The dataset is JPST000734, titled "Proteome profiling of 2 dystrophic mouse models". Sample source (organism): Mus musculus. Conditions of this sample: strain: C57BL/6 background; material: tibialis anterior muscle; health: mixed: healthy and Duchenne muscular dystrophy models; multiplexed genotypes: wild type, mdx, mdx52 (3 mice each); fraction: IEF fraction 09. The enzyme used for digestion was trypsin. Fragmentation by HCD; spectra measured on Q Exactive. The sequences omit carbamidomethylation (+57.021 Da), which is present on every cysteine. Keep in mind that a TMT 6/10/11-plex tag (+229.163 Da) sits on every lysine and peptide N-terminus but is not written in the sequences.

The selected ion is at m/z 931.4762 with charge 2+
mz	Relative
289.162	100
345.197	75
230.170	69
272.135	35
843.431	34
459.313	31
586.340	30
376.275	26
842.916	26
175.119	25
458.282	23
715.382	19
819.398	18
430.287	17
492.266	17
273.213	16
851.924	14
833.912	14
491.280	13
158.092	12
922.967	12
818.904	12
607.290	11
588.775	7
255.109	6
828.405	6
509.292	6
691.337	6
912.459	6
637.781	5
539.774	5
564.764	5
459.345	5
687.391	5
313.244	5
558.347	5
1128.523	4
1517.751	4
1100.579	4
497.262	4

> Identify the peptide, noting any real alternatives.
DLQEQSLGASLSDNR
How sure: 99%

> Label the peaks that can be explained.
y1 = 175.119 | y2 = 289.162 | y6 = 691.337 | y8 = 819.398 | y14 = 1517.751 | b1 = 345.197 | b2 = 458.282 | b3 = 586.340 | b4 = 715.382 | b8 = 1100.579 | y1-NH3 = 158.092 | y2-NH3 = 272.135 | b6-H2O = 912.459 | a2 = 430.287 | a3 = 558.347 | a4 = 687.391 | precursor-NH3^2+ = 922.967 | intact tag = 230.170

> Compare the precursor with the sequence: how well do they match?
Compared with the calculated m/z (931.4763), the error amounts to -0.1 ppm.

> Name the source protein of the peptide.
Coiled-coil domain-containing protein 141 (Ccdc141, E9Q8Q6), residues 271 to 285.

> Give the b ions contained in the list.
b1, b2, b3, b4 and b8.